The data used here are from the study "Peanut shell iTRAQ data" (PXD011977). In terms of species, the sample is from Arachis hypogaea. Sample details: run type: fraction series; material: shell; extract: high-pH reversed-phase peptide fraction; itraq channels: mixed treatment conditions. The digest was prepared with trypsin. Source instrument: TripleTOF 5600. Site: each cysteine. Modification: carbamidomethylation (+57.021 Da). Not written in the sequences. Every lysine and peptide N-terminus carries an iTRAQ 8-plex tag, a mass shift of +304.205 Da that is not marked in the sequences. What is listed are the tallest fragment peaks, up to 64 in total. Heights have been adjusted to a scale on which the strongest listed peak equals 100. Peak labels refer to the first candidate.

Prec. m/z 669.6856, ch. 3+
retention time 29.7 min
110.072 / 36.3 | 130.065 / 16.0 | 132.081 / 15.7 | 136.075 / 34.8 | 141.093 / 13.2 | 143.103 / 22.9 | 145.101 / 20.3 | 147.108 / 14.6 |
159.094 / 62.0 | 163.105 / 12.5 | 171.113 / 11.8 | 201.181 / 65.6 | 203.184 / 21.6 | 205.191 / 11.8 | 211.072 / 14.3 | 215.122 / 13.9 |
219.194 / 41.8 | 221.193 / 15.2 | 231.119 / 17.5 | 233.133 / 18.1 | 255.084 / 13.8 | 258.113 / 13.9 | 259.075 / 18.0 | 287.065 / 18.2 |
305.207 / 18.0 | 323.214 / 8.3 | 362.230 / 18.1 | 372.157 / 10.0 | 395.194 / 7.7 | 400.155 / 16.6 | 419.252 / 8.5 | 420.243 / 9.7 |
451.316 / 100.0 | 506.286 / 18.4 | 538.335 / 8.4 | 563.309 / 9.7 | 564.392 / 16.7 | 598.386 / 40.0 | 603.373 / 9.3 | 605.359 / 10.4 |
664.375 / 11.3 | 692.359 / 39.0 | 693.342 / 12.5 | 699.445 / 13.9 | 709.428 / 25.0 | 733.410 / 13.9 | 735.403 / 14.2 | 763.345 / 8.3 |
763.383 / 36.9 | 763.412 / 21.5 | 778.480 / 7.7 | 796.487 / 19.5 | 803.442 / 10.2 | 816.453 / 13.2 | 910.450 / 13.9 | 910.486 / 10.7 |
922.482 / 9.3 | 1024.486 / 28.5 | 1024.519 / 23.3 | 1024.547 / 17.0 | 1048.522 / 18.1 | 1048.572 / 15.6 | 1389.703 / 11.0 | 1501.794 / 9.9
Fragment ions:
- imm. W, 159.094
- b1, 362.230
- b2, 419.252
- y1, 451.316
- b3, 506.286
- b4, 563.309
- y2, 598.386
- b5, 692.359
- y3-NH3, 709.428
- b6, 763.383
- b7, 910.450
- b8, 1024.486
- y10, 1501.794
Top hit: GGSGEAFNWAQFK (99%)
Formula: C78[13C]14H135N23[15N]2O25
Theoretical neutral mass: 2006.0471 Da
Precursor mass error: -6.1 ppm
Share of listed intensity explained: 33%
Cleavages seen: 10 of 12
Observed mass: 2006.035 Da
Order not shown by the fragments: W9-Q11